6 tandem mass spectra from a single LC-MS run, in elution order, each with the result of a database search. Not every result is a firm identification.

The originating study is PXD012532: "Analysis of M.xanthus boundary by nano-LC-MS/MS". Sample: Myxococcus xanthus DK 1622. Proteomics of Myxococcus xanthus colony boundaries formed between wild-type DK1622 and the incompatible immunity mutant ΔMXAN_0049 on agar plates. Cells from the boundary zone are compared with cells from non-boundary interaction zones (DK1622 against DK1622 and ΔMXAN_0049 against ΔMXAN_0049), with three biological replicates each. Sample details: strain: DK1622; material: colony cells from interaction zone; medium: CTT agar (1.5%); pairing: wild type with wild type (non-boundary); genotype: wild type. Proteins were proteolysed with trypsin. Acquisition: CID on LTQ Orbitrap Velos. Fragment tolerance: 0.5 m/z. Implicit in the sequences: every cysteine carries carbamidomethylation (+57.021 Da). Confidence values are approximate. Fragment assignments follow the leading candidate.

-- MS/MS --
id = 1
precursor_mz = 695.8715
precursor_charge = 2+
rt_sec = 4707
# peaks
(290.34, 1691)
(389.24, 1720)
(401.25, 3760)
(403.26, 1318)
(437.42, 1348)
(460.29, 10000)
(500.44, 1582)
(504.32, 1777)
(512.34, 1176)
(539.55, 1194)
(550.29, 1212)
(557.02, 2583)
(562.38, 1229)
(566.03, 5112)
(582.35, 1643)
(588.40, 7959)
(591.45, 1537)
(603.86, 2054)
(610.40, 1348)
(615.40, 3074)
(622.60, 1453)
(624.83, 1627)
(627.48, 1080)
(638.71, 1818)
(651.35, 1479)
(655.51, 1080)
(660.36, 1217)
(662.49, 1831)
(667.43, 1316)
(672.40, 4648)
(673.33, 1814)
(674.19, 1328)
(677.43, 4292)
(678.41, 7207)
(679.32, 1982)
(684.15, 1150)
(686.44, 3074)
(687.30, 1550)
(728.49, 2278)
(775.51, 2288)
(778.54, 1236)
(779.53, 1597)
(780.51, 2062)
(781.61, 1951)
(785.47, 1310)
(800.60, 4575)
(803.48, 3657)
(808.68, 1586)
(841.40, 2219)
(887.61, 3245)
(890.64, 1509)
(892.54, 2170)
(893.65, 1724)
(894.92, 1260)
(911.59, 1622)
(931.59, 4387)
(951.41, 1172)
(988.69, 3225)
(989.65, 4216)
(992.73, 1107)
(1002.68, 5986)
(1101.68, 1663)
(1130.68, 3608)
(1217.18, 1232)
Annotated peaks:
  290.34 y2 +DR
  403.26 y3 +L
  460.29 y4 +G
  588.40 y5 +Q
  800.60 y7 +VL
  887.61 y8 +S
  1002.68 y9 +D
  1130.68 y10 +Q
  566.03 y10 2+
  622.60 y11 2+ +L
  389.24 b3 +FLQ
  504.32 b4 +D
  591.45 b5 +S
  803.48 b7 +VL
  931.59 b8 +Q
  988.69 b9 +G
  1101.68 b10 +L
  672.40 b6-H2O
  785.47 b7-H2O
  662.49 a6
  775.51 a7
  686.44 p-H2O 2+
  673.33 b6-H2O M+1
Peptide: FLQDSVLQGLDR (prob. 0.99)
Elemental formula: C61H99N17O20
Precursor mass error: +2.3 ppm
Protein match: L-lysine 2,3-aminomutase (MXAN_4699, Q1D3A8)
Taxon: Myxococcus xanthus
Observed mass: 1389.728 Da

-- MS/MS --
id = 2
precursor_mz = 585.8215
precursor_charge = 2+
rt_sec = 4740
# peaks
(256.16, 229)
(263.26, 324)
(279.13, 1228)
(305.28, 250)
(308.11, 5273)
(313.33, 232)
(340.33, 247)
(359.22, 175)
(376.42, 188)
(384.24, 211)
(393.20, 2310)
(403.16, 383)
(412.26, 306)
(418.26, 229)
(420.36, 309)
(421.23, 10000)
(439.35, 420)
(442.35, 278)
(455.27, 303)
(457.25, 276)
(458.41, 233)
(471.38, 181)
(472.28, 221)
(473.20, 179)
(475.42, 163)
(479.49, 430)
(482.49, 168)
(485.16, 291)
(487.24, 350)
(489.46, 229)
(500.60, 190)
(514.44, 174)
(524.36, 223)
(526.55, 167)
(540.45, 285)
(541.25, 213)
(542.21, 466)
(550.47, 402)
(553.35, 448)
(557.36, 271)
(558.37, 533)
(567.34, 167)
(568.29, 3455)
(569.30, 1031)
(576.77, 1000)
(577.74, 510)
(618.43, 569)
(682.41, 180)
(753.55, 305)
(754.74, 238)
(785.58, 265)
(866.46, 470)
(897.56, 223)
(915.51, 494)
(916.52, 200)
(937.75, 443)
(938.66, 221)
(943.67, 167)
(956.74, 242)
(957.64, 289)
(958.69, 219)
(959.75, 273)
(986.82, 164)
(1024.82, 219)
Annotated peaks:
  305.28 y3 +ASQ
  418.26 y4 +L
  489.46 y5 +A
  618.43 y6 +E
  915.51 y9 +PSI
  256.16 b3 +AIA
  553.35 b6 +PSI
  682.41 b7 +E
  753.55 b8 +A
  866.46 b9 +L
  937.75 b10 +A
  1024.82 b11 +S
  472.28 y5-NH3
  897.56 y9-H2O
  412.26 a5
  576.77 p-H2O 2+
  916.52 y9 M+1
  938.66 b10 M+1
Peptide: AIAPSIEALASQ (prob. 0.90)
Elemental formula: C51H87N13O18
Precursor mass error: -0.6 ppm
Protein match: Thioredoxin (trx, Q1D902)
Taxon: Myxococcus xanthus
Observed mass: 1169.628 Da

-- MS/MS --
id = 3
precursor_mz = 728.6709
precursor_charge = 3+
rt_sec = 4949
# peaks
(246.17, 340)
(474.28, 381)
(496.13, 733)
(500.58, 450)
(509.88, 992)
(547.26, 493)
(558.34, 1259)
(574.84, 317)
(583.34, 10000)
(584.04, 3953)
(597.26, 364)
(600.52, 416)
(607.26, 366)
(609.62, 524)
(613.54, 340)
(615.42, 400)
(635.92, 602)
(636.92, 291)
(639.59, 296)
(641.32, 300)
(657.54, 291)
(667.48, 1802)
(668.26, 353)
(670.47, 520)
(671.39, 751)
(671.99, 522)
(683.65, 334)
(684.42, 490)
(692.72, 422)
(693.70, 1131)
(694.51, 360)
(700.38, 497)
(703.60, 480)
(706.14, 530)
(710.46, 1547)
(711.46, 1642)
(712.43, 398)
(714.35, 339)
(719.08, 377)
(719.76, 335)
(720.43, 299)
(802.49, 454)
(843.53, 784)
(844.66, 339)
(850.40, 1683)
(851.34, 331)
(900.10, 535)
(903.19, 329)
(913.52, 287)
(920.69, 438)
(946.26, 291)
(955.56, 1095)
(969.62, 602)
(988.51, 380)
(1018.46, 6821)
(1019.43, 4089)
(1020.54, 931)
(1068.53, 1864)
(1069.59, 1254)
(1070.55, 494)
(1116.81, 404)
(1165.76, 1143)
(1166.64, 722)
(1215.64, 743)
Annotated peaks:
  246.17 y2 +VK
  843.53 y7
  1068.53 y9 +PQ
  1165.76 y10 +P
  583.34 y10 2+
  667.48 y12 2+ +PA
  946.26 y17 2+
  850.40 b7
  1018.46 b9 +PA
  509.88 b9 2+
  558.34 b10 2+ +P
  714.35 b13 2+ +PQS
  969.62 b17 2+
  844.66 y7 M+1
  851.34 b7 M+1
  1019.43 b9 M+1
  1069.59 y9 M+1
  1166.64 y10 M+1
Peptide: YEESHGFPAPPQSFFSEVK isolated at M+1 (prob. 0.70); or YEESHGFPAPPQ[Deamidated]SFFSEVK (prob. 0.20); or something else (prob. 0.10)
Deamidation and a 13C precursor both add about 1 Da.
Protein match: TonB dependent receptor (MXAN_4559, Q1D3P6)
Taxon: Myxococcus xanthus
Observed mass: 2182.991 Da (M+1 peak)

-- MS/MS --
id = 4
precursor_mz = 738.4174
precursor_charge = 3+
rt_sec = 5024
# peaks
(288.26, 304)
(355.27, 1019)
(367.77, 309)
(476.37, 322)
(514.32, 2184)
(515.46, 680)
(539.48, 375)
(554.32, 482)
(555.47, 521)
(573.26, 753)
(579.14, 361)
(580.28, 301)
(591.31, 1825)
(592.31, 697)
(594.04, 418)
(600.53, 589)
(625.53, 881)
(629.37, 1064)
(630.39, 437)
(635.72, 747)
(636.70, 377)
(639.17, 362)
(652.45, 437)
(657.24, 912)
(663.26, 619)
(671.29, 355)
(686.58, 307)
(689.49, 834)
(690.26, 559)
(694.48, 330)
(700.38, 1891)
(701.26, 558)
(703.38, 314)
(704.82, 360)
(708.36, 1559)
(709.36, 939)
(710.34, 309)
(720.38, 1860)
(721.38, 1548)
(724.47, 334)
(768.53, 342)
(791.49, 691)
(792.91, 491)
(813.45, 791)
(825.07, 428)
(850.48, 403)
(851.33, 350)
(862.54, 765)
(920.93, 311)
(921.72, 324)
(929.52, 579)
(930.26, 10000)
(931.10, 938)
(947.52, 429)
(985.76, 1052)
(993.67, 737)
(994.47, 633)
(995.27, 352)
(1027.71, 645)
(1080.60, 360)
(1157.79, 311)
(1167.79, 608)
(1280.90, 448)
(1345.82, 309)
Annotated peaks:
  288.26 y2 +IR
  514.32 y4 +PE
  629.37 y5 +D
  700.38 y6 +A
  813.45 y7 +L
  1027.71 y9 +DV
  825.07 y15 2+
  930.26 y17 2+ +PL
  355.27 b3 +LLQ
  594.04 b11 2+
  792.91 b15 2+
  850.48 b16 2+ +D
  985.76 y18-NH3 2+
  657.24 y18-H2O 3+
  515.46 y4 M+1
  630.39 y5 M+1
  701.26 y6 M+1
Peptide: LLQPLGQVHTVDVLADPEIR (prob. 0.90)
Elemental formula: C99H165N27O30
Precursor mass error: +4.0 ppm
Protein match: Glutaredoxin (MXAN_2024, Q1DAS0)
Taxon: Myxococcus xanthus
Observed mass: 2212.230 Da

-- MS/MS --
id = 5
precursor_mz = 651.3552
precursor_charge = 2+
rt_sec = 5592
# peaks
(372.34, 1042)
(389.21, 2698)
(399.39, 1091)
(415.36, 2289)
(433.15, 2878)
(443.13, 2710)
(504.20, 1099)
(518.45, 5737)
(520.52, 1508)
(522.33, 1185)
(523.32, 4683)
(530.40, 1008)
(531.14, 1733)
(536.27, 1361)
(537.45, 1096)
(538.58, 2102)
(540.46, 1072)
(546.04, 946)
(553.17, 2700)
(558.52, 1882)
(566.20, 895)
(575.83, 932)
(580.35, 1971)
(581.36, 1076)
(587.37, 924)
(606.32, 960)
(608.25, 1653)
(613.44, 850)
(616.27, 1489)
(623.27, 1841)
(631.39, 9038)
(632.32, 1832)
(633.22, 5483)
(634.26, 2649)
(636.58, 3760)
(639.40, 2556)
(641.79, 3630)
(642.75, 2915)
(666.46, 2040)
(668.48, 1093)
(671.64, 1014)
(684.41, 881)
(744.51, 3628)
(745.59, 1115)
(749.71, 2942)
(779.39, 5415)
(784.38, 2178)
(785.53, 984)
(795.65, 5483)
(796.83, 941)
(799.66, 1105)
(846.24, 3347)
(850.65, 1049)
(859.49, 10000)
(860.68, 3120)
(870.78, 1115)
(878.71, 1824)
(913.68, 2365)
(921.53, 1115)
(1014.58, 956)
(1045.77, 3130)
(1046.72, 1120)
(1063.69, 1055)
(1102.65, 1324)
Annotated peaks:
  553.17 y5
  779.39 y7 +LL
  921.53 y9 +AA
  523.32 b6
  1063.69 b11
Peptide: VLPAAALLEGQYG (prob. 0.99)
Elemental formula: C60H96N14O18
Precursor mass error: -5.3 ppm
Protein match: Malate dehydrogenase (mdh, Q6ZZC6)
Taxon: Myxococcus xanthus
Observed mass: 1300.696 Da

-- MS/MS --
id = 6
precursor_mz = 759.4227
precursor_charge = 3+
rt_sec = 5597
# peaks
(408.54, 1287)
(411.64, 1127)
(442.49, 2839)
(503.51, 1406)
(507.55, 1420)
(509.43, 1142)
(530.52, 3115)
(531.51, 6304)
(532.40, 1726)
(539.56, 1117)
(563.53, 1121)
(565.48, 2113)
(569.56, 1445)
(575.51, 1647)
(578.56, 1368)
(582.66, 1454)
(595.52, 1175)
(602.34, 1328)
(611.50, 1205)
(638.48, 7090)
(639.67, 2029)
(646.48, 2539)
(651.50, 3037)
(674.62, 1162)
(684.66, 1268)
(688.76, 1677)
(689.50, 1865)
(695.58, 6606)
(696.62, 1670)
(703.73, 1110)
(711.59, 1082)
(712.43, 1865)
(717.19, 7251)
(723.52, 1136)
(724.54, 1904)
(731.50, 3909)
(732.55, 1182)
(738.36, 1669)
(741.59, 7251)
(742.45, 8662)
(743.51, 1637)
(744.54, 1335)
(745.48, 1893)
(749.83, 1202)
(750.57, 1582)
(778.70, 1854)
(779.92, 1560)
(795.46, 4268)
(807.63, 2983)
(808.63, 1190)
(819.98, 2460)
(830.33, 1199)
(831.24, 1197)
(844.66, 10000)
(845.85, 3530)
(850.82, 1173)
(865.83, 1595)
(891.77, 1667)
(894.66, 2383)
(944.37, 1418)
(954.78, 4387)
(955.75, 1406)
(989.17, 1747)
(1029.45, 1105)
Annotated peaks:
  442.49 y4
  638.48 y6 +PV
  695.58 y7 +G
  808.63 y8 +I
  717.19 y14 2+
  745.48 b8
  844.66 b9 +V
  819.98 b17 2+
  639.67 y6 M+1
  696.62 y7 M+1
  845.85 b9 M+1
Peptide: FIDAAVAGVPPEIMGIGPVPAVR (prob. 0.75); or something else (prob. 0.25)
Observed mass: 2275.246 Da